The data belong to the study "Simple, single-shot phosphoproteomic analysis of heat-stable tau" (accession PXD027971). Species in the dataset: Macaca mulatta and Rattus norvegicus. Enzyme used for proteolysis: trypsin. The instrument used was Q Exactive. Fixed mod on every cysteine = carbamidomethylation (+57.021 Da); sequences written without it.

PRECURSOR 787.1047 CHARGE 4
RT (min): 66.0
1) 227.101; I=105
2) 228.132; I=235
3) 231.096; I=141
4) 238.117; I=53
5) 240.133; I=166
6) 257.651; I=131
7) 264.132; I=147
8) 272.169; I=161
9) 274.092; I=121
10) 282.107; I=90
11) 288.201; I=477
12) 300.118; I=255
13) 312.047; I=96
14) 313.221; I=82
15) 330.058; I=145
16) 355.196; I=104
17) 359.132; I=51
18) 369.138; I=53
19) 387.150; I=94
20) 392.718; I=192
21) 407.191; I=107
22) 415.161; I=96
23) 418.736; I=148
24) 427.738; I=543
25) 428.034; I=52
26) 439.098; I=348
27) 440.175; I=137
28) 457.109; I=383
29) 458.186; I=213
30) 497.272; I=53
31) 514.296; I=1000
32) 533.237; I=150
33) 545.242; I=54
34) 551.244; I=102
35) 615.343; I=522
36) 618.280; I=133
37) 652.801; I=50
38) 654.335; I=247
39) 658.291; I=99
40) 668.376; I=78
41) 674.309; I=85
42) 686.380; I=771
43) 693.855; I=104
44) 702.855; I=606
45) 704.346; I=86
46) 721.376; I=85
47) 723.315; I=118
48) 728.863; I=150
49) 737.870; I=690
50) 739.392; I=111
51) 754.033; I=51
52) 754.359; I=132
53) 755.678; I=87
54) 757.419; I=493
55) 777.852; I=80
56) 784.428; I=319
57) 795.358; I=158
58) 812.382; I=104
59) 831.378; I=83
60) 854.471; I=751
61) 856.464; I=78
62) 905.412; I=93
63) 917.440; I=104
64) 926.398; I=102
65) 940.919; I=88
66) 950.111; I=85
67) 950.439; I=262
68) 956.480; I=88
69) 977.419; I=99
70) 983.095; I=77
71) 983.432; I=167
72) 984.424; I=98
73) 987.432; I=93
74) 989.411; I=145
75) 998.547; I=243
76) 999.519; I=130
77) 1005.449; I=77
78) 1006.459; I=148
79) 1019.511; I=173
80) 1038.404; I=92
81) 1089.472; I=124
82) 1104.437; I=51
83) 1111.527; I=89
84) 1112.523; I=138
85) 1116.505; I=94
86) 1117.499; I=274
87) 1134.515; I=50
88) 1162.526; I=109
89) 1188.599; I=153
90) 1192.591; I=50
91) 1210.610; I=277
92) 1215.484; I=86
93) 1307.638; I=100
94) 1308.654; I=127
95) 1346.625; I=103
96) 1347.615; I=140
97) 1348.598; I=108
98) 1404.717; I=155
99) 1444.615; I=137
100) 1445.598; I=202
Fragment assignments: 240.13 -> int PAA; 257.65 -> y4++; 282.11 -> int PSD-H2O; 288.20 -> y2+; 300.12 -> int PSD; 355.20 -> int PEK; 387.15 -> int PSDS; 407.19 -> int PPPD; 418.74 -> y8-H2O++; 427.74 -> y8++; 458.19 -> int PSDSA; 497.27 -> y4-NH3+; 514.30 -> y4+; 551.24 -> int PPPDGS; 615.34 -> y5+; 654.34 -> y13++; 668.38 -> y6-H2O+; 686.38 -> y6+; 693.86 -> y14-H2O++; 702.86 -> y14++; 757.42 -> y7+; 777.85 -> y15-NH3++; 854.47 -> y8+; 1192.59 -> y12-H2O+; 1210.61 -> y12+; 1307.64 -> y13+; 1404.72 -> y14+
Peptide: AQPSDSAPEKGNKS[Phospho]PS[Phospho]PPPDGSPAATPEIR
Estimated probability: 25%
Runners-up: AQPSDS[Phospho]APEKGNKS[Phospho]PSPPPDGSPAATPEIR, probability 20%; AQPS[Phospho]DSAPEKGNKS[Phospho]PSPPPDGSPAATPEIR, probability 15%; AQPSDS[Phospho]APEKGNKSPS[Phospho]PPPDGSPAATPEIR, probability 10%; none of these, probability 30%
Too few site-determining ions to place the modification firmly.